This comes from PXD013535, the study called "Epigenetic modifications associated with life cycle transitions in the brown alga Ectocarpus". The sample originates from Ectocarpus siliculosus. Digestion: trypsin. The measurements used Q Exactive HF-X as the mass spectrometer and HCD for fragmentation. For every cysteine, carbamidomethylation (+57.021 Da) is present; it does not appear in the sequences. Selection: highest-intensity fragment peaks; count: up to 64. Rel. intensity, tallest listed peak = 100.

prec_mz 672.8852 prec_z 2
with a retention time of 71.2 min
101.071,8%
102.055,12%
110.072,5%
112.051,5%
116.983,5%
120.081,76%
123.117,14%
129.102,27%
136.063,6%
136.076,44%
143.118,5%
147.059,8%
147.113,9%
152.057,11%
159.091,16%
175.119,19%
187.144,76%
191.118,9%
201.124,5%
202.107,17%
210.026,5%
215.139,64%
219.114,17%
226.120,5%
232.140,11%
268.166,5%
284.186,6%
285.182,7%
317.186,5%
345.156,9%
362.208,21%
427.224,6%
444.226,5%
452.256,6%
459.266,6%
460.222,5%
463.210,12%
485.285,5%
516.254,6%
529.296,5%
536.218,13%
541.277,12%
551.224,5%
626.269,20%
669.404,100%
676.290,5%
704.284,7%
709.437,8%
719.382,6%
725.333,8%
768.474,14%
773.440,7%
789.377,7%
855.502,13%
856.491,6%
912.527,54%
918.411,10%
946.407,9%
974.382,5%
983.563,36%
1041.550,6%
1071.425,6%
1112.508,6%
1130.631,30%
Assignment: TLFAGSVPIGLNR 99%
Modified residues: none; Chemical formula: C61H101N17O17; Precursor error: -0.2 ppm; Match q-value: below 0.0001; From protein: Cyclic nucleotide-binding domain-containing protein (Esi_0388_0005, D8LM64); Protein positions: 952-964; Taxon: Ectocarpus siliculosus
Annotated peaks:
- 120.081: F immonium
- 175.119: y1+
- 187.144: a2+
- 191.118: internal-FA-CO
- 215.139: b2+
- 219.114: internal-FA
- 268.166: internal-PIG
- 362.208: b3+
- 459.266: y4+
- 669.404: y6+
- 768.474: y7+
- 855.502: y8+
- 912.527: y9+
- 983.563: y10+
- 1130.631: y11+